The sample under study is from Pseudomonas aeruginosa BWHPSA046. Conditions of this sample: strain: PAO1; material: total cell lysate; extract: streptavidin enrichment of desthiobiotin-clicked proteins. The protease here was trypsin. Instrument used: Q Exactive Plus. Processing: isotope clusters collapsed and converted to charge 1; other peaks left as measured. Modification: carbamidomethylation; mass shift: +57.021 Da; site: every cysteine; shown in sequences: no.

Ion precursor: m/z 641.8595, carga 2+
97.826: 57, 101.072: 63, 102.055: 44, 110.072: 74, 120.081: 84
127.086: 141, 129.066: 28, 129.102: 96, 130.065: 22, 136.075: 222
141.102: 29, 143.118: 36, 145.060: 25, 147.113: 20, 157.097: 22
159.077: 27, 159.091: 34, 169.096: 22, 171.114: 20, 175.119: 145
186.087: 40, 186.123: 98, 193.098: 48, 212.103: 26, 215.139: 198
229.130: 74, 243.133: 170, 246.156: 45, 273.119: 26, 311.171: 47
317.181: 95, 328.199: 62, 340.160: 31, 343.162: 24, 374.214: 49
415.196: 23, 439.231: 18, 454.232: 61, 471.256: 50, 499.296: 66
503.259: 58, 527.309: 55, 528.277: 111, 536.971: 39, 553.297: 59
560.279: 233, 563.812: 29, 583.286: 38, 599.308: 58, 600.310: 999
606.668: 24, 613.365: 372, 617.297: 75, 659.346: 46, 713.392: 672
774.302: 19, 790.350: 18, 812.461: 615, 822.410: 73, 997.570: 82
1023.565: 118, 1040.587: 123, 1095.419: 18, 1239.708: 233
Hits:
1. LEGK(+43.01)VLPEQAR, probability 75%
2. (+43.01)-LEGKVLPEQAR, probability 15%
Measured neutral mass: 1281.704 Da
Assigned peaks for the leading candidate: 175.119 is y1; 246.156 is y2; 374.214 is y3; 503.259 is y4; 600.310 is y5; 713.392 is y6; 812.461 is y7; 1040.587 is y9; 243.133 is b2; 471.256 is b4; 229.130 is y2-NH3; 583.286 is y5-NH3; 1023.565 is y9-NH3; 454.232 is b4-NH3; 553.297 is b5-NH3; 215.139 is a2; 328.199 is GK(+43.01)V internal; 101.072 is Imm-Q; 102.055 is Imm-E